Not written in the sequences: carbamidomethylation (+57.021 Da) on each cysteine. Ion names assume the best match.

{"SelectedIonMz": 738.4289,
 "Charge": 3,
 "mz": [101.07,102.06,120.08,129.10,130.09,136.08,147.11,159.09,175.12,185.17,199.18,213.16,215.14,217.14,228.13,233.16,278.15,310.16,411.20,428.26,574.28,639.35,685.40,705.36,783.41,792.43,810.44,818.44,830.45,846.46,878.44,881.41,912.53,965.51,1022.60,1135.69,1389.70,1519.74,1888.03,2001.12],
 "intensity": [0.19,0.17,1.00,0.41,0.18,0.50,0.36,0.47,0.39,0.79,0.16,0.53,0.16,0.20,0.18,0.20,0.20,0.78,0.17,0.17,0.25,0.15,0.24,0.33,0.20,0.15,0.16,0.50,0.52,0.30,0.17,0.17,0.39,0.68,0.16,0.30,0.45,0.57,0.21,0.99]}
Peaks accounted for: 147.11 (y1 +K); 278.15 (y2 +M); 705.36 (y6); 818.44 (y7 +I); 965.51 (y8 +F); 1888.03 (y16); 2001.12 (y17 +I); 213.16 (b2 +VL); 1022.60 (b9); 1135.69 (b10 +L); 129.10 (y1-H2O); 130.09 (y1-NH3); 574.28 (y5-NH3); 185.17 (a2); 228.13 (int. IN); 101.07 (Imm-Q); 102.06 (Imm-E); 120.08 (Imm-F)
Likeliest peptide: VLIVRPQESLLFINAEIMK [99%]
Calculated mass: 2212.2653 Da
Matched intensity: 53%
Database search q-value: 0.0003
Source protein: STAS domain-containing protein (Tb05.30H13.230, Q57VD7)
Residues: 471-489
Measured neutral mass: 2212.265 Da
Order not fixed by the main ion series: V1-L2, V4-S9, N14-I17

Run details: The sample derives from Trypanosoma brucei. Recorded for this sample: material: cells; time: bloodstream form. The digestion used trypsin. For these measurements the instrument was Q Exactive. Where isotope peaks gave a fragment's charge, it was converted to its singly charged m/z.